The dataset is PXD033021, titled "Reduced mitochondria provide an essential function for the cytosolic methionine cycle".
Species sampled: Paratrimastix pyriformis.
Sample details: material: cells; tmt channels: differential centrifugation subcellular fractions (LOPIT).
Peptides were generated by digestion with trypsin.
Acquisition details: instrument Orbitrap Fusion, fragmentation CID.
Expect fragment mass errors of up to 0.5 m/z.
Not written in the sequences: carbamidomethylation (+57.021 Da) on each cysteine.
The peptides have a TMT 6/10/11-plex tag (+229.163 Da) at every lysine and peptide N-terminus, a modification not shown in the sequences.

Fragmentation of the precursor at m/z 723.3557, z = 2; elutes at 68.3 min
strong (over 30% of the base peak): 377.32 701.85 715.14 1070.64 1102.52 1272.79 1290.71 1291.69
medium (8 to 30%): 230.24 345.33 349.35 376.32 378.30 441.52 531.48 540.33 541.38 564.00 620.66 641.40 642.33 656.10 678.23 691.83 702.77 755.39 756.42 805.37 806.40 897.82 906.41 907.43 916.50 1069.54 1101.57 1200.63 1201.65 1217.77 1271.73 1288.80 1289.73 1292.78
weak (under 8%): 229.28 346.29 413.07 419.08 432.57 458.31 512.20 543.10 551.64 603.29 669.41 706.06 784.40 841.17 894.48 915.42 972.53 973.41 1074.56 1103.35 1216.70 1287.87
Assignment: FYTNCGEVAR, probability 99%
Modifications: only the fixed ones
Monoisotopic mass: 1444.6972 Da
Precursor mass error: -0.2 ppm
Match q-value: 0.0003
From protein: RING-type E3 ubiquitin transferase (PAPYR_300, A0ABQ8UZ66)
Protein positions: 716-725
Protein's organism: Paratrimastix pyriformis
Observed mass: 1444.697 Da
Order taken from the database: none
Interpreted peaks: 345.33 (y3), 531.48 (y5), 805.37 (y7), 906.41 (y8), 1069.54 (y9), 377.32 (b1), 540.33 (b2), 641.40 (b3), 755.39 (b4), 915.42 (b5), 972.53 (b6), 1101.57 (b7), 1200.63 (b8), 1271.73 (b9), 229.28 (y2-NH3), 349.35 (a1)